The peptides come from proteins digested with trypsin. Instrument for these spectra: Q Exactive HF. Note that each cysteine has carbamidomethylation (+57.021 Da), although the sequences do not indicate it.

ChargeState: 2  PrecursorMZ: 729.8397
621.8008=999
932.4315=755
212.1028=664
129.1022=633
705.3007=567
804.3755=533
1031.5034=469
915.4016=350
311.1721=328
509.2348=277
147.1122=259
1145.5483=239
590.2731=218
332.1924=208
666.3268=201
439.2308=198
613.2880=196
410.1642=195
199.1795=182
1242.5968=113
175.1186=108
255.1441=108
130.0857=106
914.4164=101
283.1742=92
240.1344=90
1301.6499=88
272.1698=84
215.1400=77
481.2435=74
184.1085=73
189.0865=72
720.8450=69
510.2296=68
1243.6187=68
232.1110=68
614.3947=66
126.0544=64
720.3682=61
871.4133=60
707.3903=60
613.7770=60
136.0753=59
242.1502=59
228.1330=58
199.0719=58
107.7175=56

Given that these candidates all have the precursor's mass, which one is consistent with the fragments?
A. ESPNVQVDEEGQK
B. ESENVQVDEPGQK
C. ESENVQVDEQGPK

Answer: A, ESPNVQVDEEGQK. How many b and y ions match? 10 for A, 4 for B and 3 for C.

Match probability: 0.99
Annotated peaks: 147.1122 y1, 332.1924 y3, 590.2731 y5, 705.3007 y6, 804.3755 y7, 932.4315 y8, 1031.5034 y9, 1145.5483 y10, 1242.5968 y11, 621.8008 y11^2, 129.1022 y1-H2O, 130.0857 y1-NH3, 914.4164 y8-H2O, 915.4016 y8-NH3, 613.2880 y11-NH3^2, 199.0719 b2-H2O, 410.1642 b4-H2O, 509.2348 b5-H2O, 510.2296 b5-NH3, 189.0865 a2, 720.8450 p-H2O^2, 184.1085 internal PN-CO, 212.1028 internal PN, 228.1330 internal VQ, 311.1721 internal PNV, 439.2308 internal PNVQ